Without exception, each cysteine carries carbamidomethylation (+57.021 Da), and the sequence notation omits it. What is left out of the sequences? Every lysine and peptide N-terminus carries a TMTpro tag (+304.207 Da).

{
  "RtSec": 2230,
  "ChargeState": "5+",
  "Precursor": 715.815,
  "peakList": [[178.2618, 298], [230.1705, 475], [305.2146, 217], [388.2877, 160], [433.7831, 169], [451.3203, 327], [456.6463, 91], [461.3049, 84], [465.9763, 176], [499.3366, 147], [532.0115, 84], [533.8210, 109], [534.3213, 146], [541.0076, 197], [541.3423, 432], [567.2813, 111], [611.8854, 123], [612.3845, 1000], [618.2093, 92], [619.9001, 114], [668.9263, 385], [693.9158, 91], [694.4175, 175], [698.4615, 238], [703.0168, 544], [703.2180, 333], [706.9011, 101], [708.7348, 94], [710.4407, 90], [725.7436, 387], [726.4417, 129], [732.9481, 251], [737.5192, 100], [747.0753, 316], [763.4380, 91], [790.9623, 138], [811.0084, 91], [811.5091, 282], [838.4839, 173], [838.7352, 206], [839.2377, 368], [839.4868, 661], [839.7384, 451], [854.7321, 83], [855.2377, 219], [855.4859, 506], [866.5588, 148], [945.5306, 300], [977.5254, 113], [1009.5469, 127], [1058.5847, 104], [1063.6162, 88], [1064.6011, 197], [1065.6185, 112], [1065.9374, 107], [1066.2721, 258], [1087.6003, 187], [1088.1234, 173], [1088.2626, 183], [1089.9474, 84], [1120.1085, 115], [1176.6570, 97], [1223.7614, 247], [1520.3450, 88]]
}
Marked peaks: 451.3203: y(1) +K | 499.3366: y(3) 2+ +NK | 1223.7614: y(5) +PE | 612.3845: y(5) 2+ | 668.9263: y(6) 2+ +L | 726.4417: y(7) 2+ +D | 790.9623: y(8) 2+ +E | 855.4859: y(9) 2+ +E | 977.5254: y(11) 2+ +PM(+15.99) | 737.5192: b(1) +K | 866.5588: b(2) +E | 433.7831: b(2) 2+ | 698.4615: b(4) 2+ +PK | 465.9763: b(4) 3+ | 811.5091: b(6) 2+ +PE | 541.3423: b(6) 3+ | 708.7348: b(10) 3+ | 1120.1085: b(11) 2+ +D | 747.0753: b(11) 3+ | 1176.6570: b(12) 2+ +L | 945.5306: y(11)-CH4SO 2+ | 703.0168: precursor-CH4SO 5+ | 618.2093: int PM(+15.99)EED | 305.2146: cleaved tag | 703.2180: precursor-CH4SO 5+ iso1
Likeliest peptide: KEPKPEPM(+15.99)EEDLPENKK (secure, 99%)
Intensity explained: 48%
Bonds covered: 11 of 16
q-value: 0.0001
Source protein: Stress-induced-phosphoprotein 1 (Stip1, Q60864)
Location: 207-223
Species: Mus musculus

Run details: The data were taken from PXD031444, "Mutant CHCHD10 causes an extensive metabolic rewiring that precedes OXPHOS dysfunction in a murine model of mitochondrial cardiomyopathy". Sample source (organism): Mus musculus. The sample: material: heart. Digestion: trypsin. Fragmentation was carried out by HCD, with Orbitrap Fusion Lumos as the instrument.